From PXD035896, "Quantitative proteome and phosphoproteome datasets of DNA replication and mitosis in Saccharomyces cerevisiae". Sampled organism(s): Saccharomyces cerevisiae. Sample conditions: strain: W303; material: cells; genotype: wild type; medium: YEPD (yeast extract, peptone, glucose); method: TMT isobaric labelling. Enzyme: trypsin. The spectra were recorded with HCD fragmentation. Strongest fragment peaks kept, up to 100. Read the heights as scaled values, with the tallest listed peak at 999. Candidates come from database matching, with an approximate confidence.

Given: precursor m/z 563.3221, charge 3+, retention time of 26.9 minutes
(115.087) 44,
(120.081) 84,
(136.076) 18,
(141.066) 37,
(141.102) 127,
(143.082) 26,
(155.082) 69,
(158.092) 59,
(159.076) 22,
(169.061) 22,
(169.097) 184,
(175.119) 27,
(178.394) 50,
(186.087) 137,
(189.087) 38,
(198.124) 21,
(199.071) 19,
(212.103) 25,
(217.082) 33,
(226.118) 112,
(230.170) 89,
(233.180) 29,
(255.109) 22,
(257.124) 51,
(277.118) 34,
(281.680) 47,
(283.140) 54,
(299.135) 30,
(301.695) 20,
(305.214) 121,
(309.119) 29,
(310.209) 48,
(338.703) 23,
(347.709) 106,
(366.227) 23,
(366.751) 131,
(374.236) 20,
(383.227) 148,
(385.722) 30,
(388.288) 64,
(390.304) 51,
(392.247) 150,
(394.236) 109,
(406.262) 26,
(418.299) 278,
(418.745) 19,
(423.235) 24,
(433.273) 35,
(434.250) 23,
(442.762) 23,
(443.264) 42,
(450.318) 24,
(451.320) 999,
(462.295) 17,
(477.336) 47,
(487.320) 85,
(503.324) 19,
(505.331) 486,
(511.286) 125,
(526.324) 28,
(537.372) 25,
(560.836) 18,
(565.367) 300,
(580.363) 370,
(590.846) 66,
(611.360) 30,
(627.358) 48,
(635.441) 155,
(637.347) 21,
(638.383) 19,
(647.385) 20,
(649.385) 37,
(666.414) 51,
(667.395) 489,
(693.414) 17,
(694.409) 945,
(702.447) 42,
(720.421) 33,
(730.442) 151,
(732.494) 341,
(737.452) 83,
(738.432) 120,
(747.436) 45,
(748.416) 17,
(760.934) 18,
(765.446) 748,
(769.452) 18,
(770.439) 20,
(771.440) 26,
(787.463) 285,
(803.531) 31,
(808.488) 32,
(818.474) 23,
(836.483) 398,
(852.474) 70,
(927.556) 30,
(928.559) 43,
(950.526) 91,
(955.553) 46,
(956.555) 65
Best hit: (+304.21)-LFEAANASEK(+304.21) (prob. 99%)
Matched intensity: 58%
Bond coverage: 9 of 9
Source protein: Large ribosomal subunit protein mL40 (MRPL28, P36527)
Order taken from the database: none
Annotation:
ion	m/z
internal AA-CO	115.087
immonium F	120.081
internal AS-H2O	141.066
internal AA	143.082
internal AN-CO	158.092
internal AS	159.076
internal AN	186.087
internal SE-CO	189.087
internal SE-H2O	199.071
internal SE	217.082
internal AAN	257.124
internal FE	277.118
y2-H2O++	281.680
cleaved tag	305.214
a1+	390.304
b1+	418.299
y1+	451.320
a2+	537.372
b2+	565.367
y2+	580.363
y3-H2O+	649.385
a3+	666.414
y3+	667.395
b3+	694.409
y4-H2O+	720.421
a4+	737.452
y4+	738.432
b4-H2O+	747.436
b4+	765.446
a5+	808.488
b5-H2O+	818.474
b5+	836.483
y5+	852.474
b6+	950.526